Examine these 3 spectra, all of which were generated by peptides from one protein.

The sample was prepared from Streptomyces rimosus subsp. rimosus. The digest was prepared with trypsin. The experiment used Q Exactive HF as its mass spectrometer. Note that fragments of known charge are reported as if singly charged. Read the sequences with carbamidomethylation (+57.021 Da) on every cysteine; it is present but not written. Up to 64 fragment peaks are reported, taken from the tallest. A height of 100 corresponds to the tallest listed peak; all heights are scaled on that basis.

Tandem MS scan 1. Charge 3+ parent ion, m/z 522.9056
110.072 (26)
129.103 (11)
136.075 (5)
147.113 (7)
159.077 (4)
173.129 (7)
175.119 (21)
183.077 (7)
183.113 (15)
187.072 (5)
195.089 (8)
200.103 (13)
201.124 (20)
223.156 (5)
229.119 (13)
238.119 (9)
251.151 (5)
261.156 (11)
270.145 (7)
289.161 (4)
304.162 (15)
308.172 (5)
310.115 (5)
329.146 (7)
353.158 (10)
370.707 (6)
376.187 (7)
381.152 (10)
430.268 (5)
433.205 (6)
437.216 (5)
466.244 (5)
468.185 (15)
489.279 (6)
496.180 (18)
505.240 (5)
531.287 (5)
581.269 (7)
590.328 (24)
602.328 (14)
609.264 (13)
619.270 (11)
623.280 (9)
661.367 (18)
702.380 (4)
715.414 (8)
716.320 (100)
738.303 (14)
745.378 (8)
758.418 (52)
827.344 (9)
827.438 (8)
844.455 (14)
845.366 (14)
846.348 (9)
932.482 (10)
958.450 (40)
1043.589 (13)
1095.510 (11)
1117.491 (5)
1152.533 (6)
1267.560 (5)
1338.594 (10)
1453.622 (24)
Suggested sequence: IDADGHLEPGEEER
Match confidence: 99%
Labelled peaks: y6 (716.320); y8 (958.450); H immonium (110.072); y13 (1453.622); y1 (175.119); a2 (201.124); y2 (304.162); y7 (845.366); b6 (609.264); b2 (229.119); y9 (1095.510); y5 (619.270); y12 (1338.594); int ADGH (381.152); b12-H2O 2+ (623.280); int GH (195.089); a6 (581.269); y10 (1152.533); y3 (433.205); y11 (1267.560); int HL (251.151); int GHL (308.172); int HL-CO (223.156); int DGH (310.115); int GHLE (437.216); int DA (187.072); int DA-CO (159.077)

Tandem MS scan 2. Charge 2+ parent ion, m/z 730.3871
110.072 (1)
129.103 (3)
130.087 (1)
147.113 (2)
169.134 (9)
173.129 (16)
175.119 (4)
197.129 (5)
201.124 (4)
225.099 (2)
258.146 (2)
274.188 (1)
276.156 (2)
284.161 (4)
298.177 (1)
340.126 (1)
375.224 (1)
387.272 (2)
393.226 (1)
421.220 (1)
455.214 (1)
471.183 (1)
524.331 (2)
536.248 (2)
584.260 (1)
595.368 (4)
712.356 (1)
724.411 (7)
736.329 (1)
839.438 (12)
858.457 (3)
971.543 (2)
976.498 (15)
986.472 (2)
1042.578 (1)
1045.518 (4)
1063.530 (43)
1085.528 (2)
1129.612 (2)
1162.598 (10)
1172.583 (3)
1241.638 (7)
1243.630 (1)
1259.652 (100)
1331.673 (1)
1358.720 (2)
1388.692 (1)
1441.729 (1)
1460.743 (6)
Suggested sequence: TVPVSHDEAHLVR
Match confidence: 99%
Labelled peaks: y11 (1259.652); y9 (1063.530); a2 (173.129); y8 (976.498); y7 (839.438); y10 (1162.598); int VP-CO (169.134); y6 (724.411); y11-H2O (1241.638); int VP (197.129); y1 (175.119); b2 (201.124); int PVS (284.161); y5 (595.368); y9-H2O (1045.518); y4 (524.331); int PVSHD (536.248); int SH (225.099); y12 (1358.720); y3 (387.272); b3 (298.177); H immonium (110.072); y2 (274.188); int SHD (340.126); int PVSH (421.220)

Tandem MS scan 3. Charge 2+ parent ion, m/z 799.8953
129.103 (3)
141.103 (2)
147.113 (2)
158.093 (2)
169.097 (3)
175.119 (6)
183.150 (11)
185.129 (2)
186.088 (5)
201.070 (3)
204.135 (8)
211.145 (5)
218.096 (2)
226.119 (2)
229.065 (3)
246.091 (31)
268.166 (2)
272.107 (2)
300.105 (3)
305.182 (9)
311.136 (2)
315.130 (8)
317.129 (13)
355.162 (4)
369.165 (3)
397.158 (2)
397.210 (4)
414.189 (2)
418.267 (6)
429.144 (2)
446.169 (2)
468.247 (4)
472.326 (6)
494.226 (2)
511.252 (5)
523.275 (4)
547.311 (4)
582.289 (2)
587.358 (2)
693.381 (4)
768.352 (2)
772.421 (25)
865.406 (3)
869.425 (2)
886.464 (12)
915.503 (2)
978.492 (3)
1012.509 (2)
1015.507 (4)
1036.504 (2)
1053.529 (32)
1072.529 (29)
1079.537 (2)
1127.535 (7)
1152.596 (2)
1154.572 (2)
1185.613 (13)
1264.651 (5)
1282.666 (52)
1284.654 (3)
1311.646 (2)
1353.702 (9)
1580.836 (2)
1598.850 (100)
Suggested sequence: MNAPLGENPQELTGK
Match confidence: 99%
Labelled peaks: y12 (1282.666); b2 (246.091); y10 (1072.529); y7 (772.421); b3 (317.129); y11 (1185.613); y8 (886.464); int PL-CO (183.150); y13 (1353.702); y3 (305.182); y2 (204.135); y4 (418.267); int PL (211.145); int NA (186.088); int PLGEN (511.252); y12-H2O (1264.651); int PLGE (397.210); y9 (1015.507); y5 (547.311); int PQEL (468.247); int PQE (355.162); b2-NH3 (229.065); y1-H2O (129.103); int AP (169.097); b3-NH3 (300.105); y1 (147.113); int PLG (268.166); int PQ (226.119); int NA-CO (158.093); int AP-CO (141.103); b4-NH3 (397.158); a2 (218.096)

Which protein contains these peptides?
PRC-barrel domain protein (SRIMR7_11620, A0ABY3YY85).

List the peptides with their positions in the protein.
MNAPLGENPQELTGK (1-15), IDADGHLEPGEEER (84-97), TVPVSHDEAHLVR (211-223).

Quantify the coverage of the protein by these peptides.
13%, that is 42 of 321 residues.